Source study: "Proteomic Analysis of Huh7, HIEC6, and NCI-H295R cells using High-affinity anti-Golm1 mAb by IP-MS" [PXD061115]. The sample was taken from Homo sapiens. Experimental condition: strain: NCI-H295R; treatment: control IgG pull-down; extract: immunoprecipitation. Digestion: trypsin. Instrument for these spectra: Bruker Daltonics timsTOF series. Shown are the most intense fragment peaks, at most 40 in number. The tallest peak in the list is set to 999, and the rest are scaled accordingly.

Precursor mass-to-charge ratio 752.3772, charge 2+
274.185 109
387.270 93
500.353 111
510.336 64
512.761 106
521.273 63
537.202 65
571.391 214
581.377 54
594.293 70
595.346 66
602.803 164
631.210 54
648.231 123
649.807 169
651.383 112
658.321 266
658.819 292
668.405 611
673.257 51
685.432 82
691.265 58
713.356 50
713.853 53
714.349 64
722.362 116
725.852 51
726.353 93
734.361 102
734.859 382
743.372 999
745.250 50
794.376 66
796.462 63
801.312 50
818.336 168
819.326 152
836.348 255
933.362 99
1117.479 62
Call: no reliable match
Measured neutral mass: 1502.740 Da